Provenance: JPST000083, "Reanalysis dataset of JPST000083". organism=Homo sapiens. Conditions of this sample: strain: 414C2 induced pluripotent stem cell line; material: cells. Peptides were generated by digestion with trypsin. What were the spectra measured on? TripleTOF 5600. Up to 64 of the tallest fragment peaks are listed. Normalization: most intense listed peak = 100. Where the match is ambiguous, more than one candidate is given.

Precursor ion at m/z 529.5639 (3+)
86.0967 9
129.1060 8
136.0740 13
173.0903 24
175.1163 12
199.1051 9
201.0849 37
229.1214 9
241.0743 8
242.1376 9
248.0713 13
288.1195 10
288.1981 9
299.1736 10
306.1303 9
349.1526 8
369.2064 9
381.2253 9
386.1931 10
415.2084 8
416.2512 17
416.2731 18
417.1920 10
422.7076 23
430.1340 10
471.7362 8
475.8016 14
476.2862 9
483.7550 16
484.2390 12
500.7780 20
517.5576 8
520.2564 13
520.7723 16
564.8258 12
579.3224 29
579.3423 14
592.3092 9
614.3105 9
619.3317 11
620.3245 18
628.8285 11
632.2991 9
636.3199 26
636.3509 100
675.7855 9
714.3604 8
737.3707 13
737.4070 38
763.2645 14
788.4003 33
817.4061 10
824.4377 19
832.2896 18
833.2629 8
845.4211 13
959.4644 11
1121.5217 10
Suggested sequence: AESC(+57.02)GSGNSTGYQIR [very high]
Calculated mass: 1585.6791 Da | Intensity explained: 45% | Cleavages seen: 8 of 14 | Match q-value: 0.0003 | Stretches of unproven order: A1-E2, C4-N8, Y12-Q13
Peak annotations:
86.0967 9 imm(L/I)
129.1060 8 ?
136.0740 13 imm(Y)
173.0903 24 a2+
175.1163 12 y1+
199.1051 9 ?
201.0849 37 b2+
229.1214 9 ?
241.0743 8 ?
242.1376 9 ?
248.0713 13 internal-SC(+57.02)
288.1195 10 b3+
288.1981 9 y2+
299.1736 10 ?
306.1303 9 ?
349.1526 8 internal-GYQ
369.2064 9 y6++
381.2253 9 ?
386.1931 10 ?
415.2084 8 ?
416.2512 17 ?
416.2731 18 ?
417.1920 10 ?
422.7076 23 ?
430.1340 10 b4-H2O+
471.7362 8 ?
475.8016 14 ?
476.2862 9 ?
483.7550 16 ?
484.2390 12 ?
500.7780 20 ?
517.5576 8 ?
520.2564 13 ?
520.7723 16 ?
564.8258 12 ?
579.3224 29 y4+
579.3423 14 ?
592.3092 9 ?
614.3105 9 ?
619.3317 11 y5-NH3+
620.3245 18 ?
628.8285 11 ?
632.2991 9 ?
636.3199 26 ?
636.3509 100 y5+
675.7855 9 ?
714.3604 8 ?
737.3707 13 ?
737.4070 38 y6+
763.2645 14 b8+
788.4003 33 ?
817.4061 10 ?
824.4377 19 y7+
832.2896 18 b9-H2O+
833.2629 8 b9-NH3+
845.4211 13 ?
959.4644 11 ?
1121.5217 10 y11-H2O+